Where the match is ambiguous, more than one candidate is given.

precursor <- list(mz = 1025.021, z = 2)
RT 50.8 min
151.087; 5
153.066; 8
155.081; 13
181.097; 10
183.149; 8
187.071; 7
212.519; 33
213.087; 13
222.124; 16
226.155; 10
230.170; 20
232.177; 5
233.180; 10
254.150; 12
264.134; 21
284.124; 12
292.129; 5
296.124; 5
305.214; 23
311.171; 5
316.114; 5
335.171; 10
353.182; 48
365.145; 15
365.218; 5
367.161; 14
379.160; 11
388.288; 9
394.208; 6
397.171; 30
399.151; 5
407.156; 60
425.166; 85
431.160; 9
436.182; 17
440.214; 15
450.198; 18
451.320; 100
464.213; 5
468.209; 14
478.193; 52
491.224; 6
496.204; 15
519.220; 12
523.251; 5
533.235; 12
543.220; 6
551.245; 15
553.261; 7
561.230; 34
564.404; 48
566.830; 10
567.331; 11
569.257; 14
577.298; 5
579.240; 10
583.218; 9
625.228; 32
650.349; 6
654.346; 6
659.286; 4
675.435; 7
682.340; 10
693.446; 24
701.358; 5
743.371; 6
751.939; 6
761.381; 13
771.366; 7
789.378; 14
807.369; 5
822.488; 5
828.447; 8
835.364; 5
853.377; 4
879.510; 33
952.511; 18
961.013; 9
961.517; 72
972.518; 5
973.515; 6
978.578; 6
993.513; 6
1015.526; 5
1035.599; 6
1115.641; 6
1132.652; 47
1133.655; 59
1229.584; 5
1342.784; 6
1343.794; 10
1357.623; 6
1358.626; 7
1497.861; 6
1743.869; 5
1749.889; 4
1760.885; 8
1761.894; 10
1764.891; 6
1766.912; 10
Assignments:
b2-CH4SO 213.087
cleaved tag 305.214
b4-CH4SO 425.166
y1 451.320
b5-CH4SO 496.204
y2 564.404
y8^2 566.830
y8^2 13C 567.331
y3-H2O 675.435
y3 693.446
y4 822.488
b8-CH4SO 853.377
y5 879.510
y6 978.578
y7 1035.599
y8 1132.652
y8 13C 1133.655
y10 1342.784
Likeliest peptide: [Acetyl]-SM[Oxidation]PDAM[Oxidation]PLPGVGEELK[TMTpro]
Match confidence: 0.90
Calculated mass: 2048.0131 Da
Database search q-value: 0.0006
Neutral mass: 2048.027 Da
Residues whose order the peaks leave open: S1-M6, P7-L8

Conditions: The sample originates from Rattus norvegicus. Experimental condition: material: whole brain. Proteins were cut into peptides with trypsin. Instrument and fragmentation method: Orbitrap Fusion, HCD.